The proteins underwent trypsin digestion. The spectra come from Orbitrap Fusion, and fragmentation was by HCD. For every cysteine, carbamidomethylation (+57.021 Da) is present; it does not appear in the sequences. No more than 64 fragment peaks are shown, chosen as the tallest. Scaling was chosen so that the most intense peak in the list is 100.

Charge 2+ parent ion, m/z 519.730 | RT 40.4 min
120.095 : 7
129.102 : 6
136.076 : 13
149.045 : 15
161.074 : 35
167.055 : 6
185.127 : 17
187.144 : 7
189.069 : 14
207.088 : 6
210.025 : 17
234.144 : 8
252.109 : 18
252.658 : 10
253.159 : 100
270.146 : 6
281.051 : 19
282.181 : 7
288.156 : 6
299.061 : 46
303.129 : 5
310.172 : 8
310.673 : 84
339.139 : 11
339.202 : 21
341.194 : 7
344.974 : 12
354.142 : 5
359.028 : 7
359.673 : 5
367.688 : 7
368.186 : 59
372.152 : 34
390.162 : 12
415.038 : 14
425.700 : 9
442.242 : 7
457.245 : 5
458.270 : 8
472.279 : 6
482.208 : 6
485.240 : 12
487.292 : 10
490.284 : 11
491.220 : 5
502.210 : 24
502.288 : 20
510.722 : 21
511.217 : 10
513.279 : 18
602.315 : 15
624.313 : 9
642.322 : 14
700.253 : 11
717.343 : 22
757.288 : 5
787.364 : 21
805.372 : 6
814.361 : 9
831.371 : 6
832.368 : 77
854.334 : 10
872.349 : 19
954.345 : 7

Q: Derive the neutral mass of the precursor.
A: Computed: 1037.445 Da. Method: (m/z − 1.00728) × 2.

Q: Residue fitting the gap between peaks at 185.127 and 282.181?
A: Observed 97.054, residue mass 97.053, matched to proline (P).

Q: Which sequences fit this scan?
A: {"GMDDDR(+10)GPR(+10)": 0.99}

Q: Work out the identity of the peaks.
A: y1 +R(+10) (185.127) | y2 +P (282.181) | y3 +G (339.202) | y4++ +R(+10) (253.159) | y5++ +D (310.673) | y6++ +D (368.186) | y7++ +D (425.700) | y8++ +M (491.220) | b2 +GM (189.069) | b6 (700.253) | b7 +G (757.288) | b8 +P (854.334) | y6-NH3++ (359.673) | a2 (161.074) | precursor-H2O++ (510.722) | precursor-NH3++ (511.217)

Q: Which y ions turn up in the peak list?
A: y1, y2, y3, y4, y5, y6, y7 and y8.